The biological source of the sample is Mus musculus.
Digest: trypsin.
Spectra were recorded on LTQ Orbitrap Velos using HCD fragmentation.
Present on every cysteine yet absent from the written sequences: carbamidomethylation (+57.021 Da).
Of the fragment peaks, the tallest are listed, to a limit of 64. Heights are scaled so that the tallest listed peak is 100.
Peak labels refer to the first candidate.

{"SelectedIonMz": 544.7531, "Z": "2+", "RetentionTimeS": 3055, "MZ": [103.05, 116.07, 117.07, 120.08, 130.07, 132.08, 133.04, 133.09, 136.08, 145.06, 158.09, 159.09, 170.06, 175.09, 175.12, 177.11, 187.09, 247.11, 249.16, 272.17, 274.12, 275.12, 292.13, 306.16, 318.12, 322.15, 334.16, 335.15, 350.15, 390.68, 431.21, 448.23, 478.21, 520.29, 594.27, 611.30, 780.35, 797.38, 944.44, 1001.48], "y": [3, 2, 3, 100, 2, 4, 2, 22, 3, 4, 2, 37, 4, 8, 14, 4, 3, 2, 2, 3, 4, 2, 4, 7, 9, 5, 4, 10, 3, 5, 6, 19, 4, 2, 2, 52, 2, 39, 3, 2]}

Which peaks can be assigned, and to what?
175.12: y1 +R, 335.15: y2 +C, 448.23: y3 +L, 611.30: y4 +Y, 797.38: y5 +W, 944.44: y6 +F, 145.06: b2 +SG, 292.13: b3 +F, 478.21: b4 +W, 158.09: y1-NH3, 318.12: y2-NH3, 431.21: y3-NH3, 594.27: y4-NH3, 780.35: y5-NH3, 390.68: y5-NH3++, 274.12: b3-H2O, 117.07: a2, 306.16: FW-CO internal, 322.15: WY-CO internal, 334.16: FW internal, 350.15: WY internal, 120.08: imm F, 133.04: imm C(cam), 136.08: imm Y, 159.09: imm W

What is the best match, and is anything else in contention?
SGFWYLCR - 99%